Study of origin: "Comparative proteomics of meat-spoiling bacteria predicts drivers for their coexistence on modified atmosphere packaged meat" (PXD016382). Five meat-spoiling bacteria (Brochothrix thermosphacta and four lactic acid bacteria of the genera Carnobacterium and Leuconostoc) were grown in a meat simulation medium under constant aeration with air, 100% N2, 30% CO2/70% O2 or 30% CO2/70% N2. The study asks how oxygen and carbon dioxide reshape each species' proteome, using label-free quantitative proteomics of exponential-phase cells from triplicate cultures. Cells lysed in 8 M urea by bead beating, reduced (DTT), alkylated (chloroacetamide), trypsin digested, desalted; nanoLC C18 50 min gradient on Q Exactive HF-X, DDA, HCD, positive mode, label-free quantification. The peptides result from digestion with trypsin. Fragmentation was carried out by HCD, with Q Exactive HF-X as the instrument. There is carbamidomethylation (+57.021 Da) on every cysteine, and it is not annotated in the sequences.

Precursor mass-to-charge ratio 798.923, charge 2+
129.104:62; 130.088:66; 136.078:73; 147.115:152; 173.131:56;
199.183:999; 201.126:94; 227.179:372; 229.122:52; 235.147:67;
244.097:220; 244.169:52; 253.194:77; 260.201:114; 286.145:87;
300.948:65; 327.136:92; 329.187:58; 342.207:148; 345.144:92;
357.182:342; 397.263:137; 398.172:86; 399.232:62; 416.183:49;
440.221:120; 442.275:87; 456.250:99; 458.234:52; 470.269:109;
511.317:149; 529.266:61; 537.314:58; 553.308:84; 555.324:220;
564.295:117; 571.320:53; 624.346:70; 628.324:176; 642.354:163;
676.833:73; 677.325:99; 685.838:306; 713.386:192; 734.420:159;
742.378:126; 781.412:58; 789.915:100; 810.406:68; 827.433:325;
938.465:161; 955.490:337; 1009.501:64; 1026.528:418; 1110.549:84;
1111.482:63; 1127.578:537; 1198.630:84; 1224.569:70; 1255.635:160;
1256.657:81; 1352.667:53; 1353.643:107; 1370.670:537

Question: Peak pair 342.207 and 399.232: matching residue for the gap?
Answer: Taking the difference yields 57.025, in agreement with glycine (G), residue mass 57.021.

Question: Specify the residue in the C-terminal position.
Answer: K, lysine.

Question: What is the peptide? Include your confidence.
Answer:
#1 IIDGATAQNAMNHIK	secure, 99%

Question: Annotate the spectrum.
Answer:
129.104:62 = y1-18; 130.088:66 = y1-17; 136.078:73 = ?; 147.115:152 = y1; 173.131:56 = ?;
199.183:999 = a2; 201.126:94 = internal ID-28; 227.179:372 = b2; 229.122:52 = internal ID; 235.147:67 = ?;
244.097:220 = internal DGA; 244.169:52 = ?; 253.194:77 = ?; 260.201:114 = y2; 286.145:87 = internal IDG;
300.948:65 = ?; 327.136:92 = ?; 329.187:58 = ?; 342.207:148 = b3; 345.144:92 = internal DGAT;
357.182:342 = internal IDGA; 397.263:137 = y3; 398.172:86 = ?; 399.232:62 = b4; 416.183:49 = ?;
440.221:120 = ?; 442.275:87 = a5; 456.250:99 = ?; 458.234:52 = ?; 470.269:109 = b5;
511.317:149 = ?; 529.266:61 = ?; 537.314:58 = ?; 553.308:84 = b6-18; 555.324:220 = ?;
564.295:117 = y10^2; 571.320:53 = b6; 624.346:70 = b7-18; 628.324:176 = y12^2; 642.354:163 = b7;
676.833:73 = y13-18^2; 677.325:99 = y13-17^2; 685.838:306 = y13^2; 713.386:192 = y6; 734.420:159 = ?;
742.378:126 = y14^2; 781.412:58 = ?; 789.915:100 = precursor-18^2; 810.406:68 = y7-17; 827.433:325 = y7;
938.465:161 = b10-17; 955.490:337 = b10; 1009.501:64 = y9-17; 1026.528:418 = y9; 1110.549:84 = y10-17;
1111.482:63 = ?; 1127.578:537 = y10; 1198.630:84 = y11; 1224.569:70 = ?; 1255.635:160 = y12;
1256.657:81 = ?; 1352.667:53 = y13-18; 1353.643:107 = y13-17; 1370.670:537 = y13

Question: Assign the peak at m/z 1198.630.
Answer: The ion y11 gives the peak at m/z 1198.630; it corresponds to the last 11 residues (ATAQNAMNHIK), charge 1+.

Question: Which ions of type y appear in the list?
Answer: y1, y2, y3, y6, y7, y9, y10, y11, y12, y13 and y14.

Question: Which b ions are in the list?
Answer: b2, b3, b4, b5, b6, b7 and b10.

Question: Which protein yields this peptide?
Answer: Dihydrolipoamide acetyltransferase component of pyruvate dehydrogenase complex (pdhC, A0A2X0S2Z0, Brochothrix thermosphacta), residues 412 to 426; the same sequence is also encoded elsewhere (other genes: 1).